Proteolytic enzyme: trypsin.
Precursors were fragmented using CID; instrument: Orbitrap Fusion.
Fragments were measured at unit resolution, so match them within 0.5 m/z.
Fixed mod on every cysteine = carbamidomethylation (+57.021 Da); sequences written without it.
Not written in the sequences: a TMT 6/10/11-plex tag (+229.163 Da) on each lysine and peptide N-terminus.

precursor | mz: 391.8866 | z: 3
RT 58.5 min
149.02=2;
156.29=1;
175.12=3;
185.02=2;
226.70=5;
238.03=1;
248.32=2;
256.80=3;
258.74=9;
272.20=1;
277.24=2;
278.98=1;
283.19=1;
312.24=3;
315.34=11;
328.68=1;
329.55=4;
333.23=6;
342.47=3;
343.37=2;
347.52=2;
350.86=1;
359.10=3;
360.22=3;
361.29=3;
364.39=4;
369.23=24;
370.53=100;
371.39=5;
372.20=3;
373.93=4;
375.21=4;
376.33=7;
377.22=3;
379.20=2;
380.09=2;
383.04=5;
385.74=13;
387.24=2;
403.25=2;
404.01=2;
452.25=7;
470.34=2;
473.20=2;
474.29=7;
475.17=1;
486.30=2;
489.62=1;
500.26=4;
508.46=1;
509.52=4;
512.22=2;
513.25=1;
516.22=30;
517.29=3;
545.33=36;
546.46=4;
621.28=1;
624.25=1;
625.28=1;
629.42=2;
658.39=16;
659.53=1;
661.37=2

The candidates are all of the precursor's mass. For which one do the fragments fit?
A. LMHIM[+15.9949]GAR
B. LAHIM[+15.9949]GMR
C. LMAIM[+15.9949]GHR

LMAIM[+15.9949]GHR, candidate C.

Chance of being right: 99%
Interpreted peaks: 175.12: y(1) | 312.24: y(2) | 369.23: y(3) | 516.22: y(4) | 258.74: y(4)++ | 474.29: b(2) | 545.33: b(3) | 658.39: b(4) | 403.25: b(5)++ | 500.26: b(7)++ | 315.34: y(5)++ or a(1) | 475.17: b(2) M+1 | 546.46: b(3) M+1 | 659.53: b(4) M+1